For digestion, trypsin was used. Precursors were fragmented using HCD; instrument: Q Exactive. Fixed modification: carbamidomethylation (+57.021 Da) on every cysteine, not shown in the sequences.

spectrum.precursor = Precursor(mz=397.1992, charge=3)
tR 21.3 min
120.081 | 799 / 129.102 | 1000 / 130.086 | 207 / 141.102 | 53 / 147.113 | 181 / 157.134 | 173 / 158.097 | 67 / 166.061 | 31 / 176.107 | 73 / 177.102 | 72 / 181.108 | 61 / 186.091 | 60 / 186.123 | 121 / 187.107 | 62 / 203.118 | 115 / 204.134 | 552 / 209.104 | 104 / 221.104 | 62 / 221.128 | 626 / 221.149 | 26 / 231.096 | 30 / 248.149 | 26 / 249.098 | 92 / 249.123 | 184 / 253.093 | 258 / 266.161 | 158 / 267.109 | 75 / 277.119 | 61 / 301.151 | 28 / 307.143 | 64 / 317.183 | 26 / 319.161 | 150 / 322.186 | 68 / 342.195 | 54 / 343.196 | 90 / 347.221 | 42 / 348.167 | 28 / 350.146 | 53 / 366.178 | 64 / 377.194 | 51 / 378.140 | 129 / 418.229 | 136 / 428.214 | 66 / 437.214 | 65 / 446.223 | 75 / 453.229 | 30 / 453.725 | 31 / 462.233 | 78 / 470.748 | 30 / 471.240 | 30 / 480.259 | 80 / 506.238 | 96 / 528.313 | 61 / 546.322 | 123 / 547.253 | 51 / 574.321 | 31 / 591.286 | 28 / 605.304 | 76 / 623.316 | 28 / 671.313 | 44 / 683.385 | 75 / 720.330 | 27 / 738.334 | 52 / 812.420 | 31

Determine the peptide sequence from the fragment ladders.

Precursor: m/z 397.1992; charge: 3+; neutral mass: 1188.576 Da.

Here is the y series, read from the C-terminus and starting from water plus a proton (19.018):
y1 147.113: +128.095 = K
y2 204.134: +57.021 = G
y3 319.161: +115.027 = a mass that would fit D
y4 418.229: +99.068 = V
y5 546.322: +128.093 = K
y6 683.385: +137.063 = H
y7 812.420: +129.035 = E
Step from the final y ion to the whole peptide (MH+): 377.16 = a gap (residues unknown)

Sequence with mass gaps: [377.16 Da]EHKV[115.027 Da]GK.

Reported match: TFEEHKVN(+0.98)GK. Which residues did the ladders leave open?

Gap 377.16 -> TFE (377.159)
Gap 115.027 -> N(+0.98) (115.027)
Total: 1188.578 Da calculated, 1188.576 Da from the precursor.

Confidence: near certain, 99%
Annotation: 147.113 y1+, 204.134 y2+, 319.161 y3+, 418.229 y4+, 546.322 y5+, 683.385 y6+, 342.195 y6++, 812.420 y7+, 471.240 y8++, 249.123 b2+, 129.102 y1-H2O+, 130.086 y1-NH3+, 186.123 y2-H2O+, 187.107 y2-NH3+, 301.151 y3-H2O+, 462.233 y8-H2O++, 221.128 a2+, 249.098 int. EH-H2O, 266.161 int. HK, 267.109 int. EH, 277.119 int. FE, 343.196 int. KVN(+0.98), 480.259 int. HKVN(+0.98), 120.081 F immonium